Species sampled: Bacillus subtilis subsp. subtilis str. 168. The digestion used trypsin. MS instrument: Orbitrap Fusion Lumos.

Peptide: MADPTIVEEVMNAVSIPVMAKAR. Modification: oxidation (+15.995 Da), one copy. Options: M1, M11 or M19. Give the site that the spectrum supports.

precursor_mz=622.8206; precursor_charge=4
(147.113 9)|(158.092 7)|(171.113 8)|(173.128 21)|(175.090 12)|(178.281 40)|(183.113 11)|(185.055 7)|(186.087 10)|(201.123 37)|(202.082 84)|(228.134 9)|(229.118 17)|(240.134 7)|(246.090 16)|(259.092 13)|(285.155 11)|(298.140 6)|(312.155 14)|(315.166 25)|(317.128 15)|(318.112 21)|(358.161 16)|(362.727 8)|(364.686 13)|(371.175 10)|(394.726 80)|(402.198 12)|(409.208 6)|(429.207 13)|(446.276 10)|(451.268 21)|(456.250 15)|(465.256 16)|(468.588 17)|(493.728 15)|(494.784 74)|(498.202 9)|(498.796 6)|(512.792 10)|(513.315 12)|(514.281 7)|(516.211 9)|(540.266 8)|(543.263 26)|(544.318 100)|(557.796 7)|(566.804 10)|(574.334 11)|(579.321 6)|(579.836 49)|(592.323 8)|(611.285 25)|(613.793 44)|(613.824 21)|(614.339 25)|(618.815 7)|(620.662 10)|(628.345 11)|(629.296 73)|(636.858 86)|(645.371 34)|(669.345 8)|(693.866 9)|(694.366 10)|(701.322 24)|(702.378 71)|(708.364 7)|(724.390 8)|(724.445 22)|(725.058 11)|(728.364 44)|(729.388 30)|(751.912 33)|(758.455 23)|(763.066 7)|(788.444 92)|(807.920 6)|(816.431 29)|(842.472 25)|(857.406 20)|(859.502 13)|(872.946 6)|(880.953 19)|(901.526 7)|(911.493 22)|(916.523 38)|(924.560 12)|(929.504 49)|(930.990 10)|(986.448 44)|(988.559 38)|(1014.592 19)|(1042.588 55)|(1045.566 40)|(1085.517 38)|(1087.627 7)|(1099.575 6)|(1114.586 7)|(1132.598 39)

The location is M19: MADPTIVEEVMNAVSIPVM[+15.9949]AKAR. Putting the modification on M19 matches y10++ at 544.318, y12++ at 636.858 and y7+ at 788.444; putting it on M11 does not. A fit to y10++ at 544.318, y12++ at 636.858 and y7+ at 788.444 is obtained with M19 and not with M1.

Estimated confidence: almost certain
Assigned peaks: 592.32 -> y5+ | 788.44 -> y7+ | 394.73 -> y7++ | 901.53 -> y8+ | 451.27 -> y8++ | 988.56 -> y9+ | 494.78 -> y9++ | 1087.63 -> y10+ | 544.32 -> y10++ | 579.84 -> y11++ | 636.86 -> y12++ | 702.38 -> y13++ | 468.59 -> y13+++ | 751.91 -> y14++ | 816.43 -> y15++ | 880.95 -> y16++ | 620.66 -> y17+++ | 724.39 -> y20+++ | 318.11 -> b3+ | 516.21 -> b5+ | 629.30 -> b6+ | 728.36 -> b7+ | 857.41 -> b8+ | 986.45 -> b9+ | 1085.52 -> b10+ | 158.09 -> y1-NH3+ | 724.45 -> y7-CH4SO+ | 362.73 -> y7-CH4SO++ | 924.56 -> y9-CH4SO+ | 628.35 -> y12-NH3++ | 693.87 -> y13-NH3++ | 807.92 -> y15-NH3++ | 498.20 -> b5-H2O+ | 611.29 -> b6-H2O+ | 175.09 -> a2+ | 171.11 -> internal AV | 173.13 -> internal SI-CO | 183.11 -> internal SI-H2O | 186.09 -> internal NA | 201.12 -> internal SI | 229.12 -> internal VE | 246.09 -> internal MN | 259.09 -> internal EE | 285.16 -> internal NAV | 317.13 -> internal MNA | 358.16 -> internal VEE | 669.35 -> internal PTIVEE | 694.37 -> y13-NH3++ isotope